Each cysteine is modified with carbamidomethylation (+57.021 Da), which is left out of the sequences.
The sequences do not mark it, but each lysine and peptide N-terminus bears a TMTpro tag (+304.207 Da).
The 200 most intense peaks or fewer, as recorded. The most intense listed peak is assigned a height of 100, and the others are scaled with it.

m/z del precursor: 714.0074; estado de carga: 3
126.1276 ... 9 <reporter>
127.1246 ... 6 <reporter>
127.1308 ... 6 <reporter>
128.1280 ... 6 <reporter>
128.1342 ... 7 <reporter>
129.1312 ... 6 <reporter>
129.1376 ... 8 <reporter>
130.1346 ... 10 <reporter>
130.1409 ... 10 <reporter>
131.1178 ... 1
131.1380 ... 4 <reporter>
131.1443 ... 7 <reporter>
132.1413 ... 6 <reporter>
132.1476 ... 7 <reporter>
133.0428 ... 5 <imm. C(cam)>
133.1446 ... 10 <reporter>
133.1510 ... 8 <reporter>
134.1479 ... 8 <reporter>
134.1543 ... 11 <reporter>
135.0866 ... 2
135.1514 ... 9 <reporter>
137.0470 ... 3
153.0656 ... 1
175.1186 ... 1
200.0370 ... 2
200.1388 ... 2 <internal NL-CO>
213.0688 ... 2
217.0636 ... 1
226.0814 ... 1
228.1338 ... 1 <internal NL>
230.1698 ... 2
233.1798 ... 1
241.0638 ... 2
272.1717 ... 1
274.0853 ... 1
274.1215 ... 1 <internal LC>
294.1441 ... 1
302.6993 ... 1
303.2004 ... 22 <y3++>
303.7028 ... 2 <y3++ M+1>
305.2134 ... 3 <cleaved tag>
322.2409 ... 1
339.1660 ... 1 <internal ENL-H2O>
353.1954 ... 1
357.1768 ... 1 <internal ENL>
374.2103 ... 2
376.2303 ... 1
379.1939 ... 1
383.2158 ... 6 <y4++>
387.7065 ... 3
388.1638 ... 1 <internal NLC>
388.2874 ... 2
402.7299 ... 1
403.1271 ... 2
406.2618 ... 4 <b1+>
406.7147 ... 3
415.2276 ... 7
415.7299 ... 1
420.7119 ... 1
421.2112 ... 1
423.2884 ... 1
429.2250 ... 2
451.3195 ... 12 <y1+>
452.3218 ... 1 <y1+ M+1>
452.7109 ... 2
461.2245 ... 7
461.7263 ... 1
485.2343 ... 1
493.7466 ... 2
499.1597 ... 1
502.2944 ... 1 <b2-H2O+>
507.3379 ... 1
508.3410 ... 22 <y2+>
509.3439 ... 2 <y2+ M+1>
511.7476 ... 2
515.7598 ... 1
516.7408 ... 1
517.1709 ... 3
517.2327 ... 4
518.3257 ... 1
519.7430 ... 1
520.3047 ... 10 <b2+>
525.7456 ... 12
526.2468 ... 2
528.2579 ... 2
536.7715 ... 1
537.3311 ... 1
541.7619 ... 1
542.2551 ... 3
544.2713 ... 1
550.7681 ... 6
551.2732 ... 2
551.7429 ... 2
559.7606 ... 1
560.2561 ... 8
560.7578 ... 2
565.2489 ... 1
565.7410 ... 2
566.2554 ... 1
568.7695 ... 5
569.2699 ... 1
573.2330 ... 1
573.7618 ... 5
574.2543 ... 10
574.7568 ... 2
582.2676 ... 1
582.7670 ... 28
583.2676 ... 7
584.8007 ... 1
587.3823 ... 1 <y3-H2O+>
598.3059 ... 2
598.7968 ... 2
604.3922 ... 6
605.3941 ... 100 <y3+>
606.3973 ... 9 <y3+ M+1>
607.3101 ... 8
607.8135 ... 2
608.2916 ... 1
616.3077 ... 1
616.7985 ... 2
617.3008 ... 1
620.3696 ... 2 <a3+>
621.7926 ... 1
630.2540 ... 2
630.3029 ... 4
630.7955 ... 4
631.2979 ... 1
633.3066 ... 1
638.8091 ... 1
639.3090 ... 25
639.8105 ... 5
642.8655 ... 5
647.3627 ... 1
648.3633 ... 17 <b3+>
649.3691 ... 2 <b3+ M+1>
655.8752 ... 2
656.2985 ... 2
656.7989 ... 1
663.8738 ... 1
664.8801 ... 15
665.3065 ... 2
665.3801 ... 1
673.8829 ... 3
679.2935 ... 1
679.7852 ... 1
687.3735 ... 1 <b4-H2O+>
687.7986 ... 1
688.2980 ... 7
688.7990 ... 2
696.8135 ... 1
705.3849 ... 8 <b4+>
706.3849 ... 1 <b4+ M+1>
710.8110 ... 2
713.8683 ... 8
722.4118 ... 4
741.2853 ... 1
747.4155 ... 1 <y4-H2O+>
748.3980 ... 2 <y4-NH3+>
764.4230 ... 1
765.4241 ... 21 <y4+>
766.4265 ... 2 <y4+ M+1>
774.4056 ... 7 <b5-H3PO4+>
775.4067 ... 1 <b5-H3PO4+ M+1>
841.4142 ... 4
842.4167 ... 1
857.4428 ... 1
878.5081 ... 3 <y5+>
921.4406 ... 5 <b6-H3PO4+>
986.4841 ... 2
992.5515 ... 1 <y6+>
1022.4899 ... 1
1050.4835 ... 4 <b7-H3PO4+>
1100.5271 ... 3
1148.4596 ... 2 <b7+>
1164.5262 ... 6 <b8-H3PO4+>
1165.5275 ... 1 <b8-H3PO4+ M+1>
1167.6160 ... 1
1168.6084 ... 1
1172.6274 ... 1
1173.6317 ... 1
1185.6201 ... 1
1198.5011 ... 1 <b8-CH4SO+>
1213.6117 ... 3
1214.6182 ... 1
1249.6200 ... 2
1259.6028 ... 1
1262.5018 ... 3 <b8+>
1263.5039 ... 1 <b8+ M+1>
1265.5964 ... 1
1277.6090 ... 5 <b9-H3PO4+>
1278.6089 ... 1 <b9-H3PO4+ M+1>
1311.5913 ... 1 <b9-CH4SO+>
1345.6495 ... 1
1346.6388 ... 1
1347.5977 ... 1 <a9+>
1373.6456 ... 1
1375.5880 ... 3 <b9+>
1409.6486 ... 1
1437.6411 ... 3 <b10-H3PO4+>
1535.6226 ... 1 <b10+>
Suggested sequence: TNQGS[Phospho]M[Oxidation]ENLCPGK
Confidence: 99%
Elemental formula: C72[13C]14H145N20[15N]4O32PS2
Calculated mass: 2138.9987 Da
Error: +0.8 ppm
Share of listed intensity explained: 57%
Cleavages seen: 10 of 12
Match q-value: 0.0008
Measured neutral mass: 2139.000 Da
Stretches of unproven order: S5-E7

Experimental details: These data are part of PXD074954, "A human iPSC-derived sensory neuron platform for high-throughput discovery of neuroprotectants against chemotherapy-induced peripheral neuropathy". The sample material stems from Homo sapiens. Proteins were digested with trypsin. Instrument and fragmentation method: Orbitrap Ascend, HCD.